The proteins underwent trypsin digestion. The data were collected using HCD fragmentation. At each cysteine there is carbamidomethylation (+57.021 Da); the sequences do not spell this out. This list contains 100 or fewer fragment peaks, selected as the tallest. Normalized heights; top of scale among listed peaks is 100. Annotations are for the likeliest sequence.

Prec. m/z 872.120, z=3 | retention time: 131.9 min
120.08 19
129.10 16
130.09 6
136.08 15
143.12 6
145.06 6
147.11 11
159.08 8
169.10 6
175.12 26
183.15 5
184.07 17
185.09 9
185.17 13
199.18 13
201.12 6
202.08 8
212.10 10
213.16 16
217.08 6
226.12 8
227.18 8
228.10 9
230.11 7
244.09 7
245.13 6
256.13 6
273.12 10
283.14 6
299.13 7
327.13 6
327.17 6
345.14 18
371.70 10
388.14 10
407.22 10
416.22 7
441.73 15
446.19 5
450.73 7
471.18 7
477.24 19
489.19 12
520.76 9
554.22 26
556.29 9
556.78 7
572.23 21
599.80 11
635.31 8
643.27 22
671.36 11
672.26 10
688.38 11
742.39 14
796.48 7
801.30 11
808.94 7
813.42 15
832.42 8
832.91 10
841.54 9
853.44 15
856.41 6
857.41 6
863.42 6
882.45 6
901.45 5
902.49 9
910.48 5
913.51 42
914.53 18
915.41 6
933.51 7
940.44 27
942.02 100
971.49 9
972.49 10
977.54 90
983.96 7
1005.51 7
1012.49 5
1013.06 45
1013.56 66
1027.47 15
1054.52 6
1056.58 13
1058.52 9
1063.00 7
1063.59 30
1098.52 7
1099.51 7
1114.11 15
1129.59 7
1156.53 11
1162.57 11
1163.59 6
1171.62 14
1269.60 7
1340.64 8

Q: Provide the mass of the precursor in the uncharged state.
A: Using (m/z − 1.00728) × 3, the mass is 2613.338 Da.

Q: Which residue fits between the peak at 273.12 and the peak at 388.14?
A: Difference 115.02, in line with aspartate (D) (residue mass 115.03).

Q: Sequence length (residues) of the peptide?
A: A total of 25 residues.

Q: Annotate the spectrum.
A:
175.12 → y1
796.48 → y8
1056.58 → y10
913.51 → y16^2
942.02 → y17^2
977.54 → y18^2
1013.06 → y19^2
1063.59 → y20^2
1114.11 → y21^2
1171.62 → y22^2
145.06 → b1
202.08 → b2
273.12 → b3
388.14 → b4
489.19 → b5
933.51 → y17-NH3^2
184.07 → b2-H2O
471.18 → b5-H2O
572.23 → b6-H2O
643.27 → b7-H2O
245.13 → a3
185.09 → int. PS
185.17 → int. VL-CO
213.16 → int. VL
217.08 → int. DT
226.12 → int. AGP
244.09 → int. GAD
345.14 → int. GADT
120.08 → immonium F
136.08 → immonium Y
1013.56 → y19^2 iso1

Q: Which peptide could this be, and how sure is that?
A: [Carbamyl]-TGADTTAAGPLFQQRPYPSPGAVLR [0.99]

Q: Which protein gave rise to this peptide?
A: Polyglutamine-binding protein 1 (PQBP1, O60828), residues 229 to 253.